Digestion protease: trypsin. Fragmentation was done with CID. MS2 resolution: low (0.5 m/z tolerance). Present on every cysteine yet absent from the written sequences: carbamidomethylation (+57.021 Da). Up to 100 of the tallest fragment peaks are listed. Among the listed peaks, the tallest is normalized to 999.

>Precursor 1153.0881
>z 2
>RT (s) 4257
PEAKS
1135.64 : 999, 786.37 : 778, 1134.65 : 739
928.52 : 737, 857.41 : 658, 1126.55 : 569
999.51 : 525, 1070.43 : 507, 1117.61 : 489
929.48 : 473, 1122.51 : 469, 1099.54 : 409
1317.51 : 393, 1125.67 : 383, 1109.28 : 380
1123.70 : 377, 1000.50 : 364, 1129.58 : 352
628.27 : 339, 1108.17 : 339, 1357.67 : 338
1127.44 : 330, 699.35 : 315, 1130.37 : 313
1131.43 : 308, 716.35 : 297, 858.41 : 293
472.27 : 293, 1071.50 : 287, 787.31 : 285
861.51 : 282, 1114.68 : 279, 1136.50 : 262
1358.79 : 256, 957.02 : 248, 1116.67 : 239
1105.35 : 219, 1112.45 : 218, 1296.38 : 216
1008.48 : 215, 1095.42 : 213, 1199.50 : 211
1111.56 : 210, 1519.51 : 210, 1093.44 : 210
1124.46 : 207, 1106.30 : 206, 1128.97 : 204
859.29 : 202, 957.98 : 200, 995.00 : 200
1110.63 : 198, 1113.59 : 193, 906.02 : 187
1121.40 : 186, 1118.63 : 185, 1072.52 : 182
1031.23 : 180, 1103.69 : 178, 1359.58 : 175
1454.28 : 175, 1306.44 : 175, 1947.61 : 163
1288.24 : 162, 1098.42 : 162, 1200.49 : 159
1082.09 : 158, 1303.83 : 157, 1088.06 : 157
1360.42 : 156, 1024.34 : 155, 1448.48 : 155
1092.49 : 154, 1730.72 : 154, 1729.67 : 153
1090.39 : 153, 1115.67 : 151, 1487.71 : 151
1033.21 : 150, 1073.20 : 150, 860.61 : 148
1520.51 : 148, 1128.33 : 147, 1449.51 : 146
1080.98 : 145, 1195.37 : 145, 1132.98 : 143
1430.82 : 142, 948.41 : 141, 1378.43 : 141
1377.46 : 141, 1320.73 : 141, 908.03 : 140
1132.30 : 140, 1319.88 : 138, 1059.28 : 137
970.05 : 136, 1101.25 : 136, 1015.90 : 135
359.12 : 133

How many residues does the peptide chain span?
Number of residues: 23.

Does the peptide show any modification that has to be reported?
No modifications to list.

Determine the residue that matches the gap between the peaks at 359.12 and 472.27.
The gap amounts to 113.15; the matching residue is leucine or isoleucine (L/I) at residue mass 113.08.

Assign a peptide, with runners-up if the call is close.
  SFIEVNEEGTEAAAASAGVIALR 0.95

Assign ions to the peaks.
359.12  y3
472.27  y4
628.27  y6
699.35  y7
786.37  y8
857.41  y9
928.52  y10
999.51  y11
1070.43  y12
1199.50  y13
1357.67  y15
1729.67  y18
1109.28  y22^2
948.41  b8
1306.44  b12
1377.46  b13
1448.48  b14
1519.51  b15
787.31  y8 iso1
858.41  y9 iso1
929.48  y10 iso1
1000.50  y11 iso1
1071.50  y12 iso1
1200.49  y13 iso1
1358.79  y15 iso1
1378.43  b13 iso1
1449.51  b14 iso1
1520.51  b15 iso1
1730.72  y18 iso1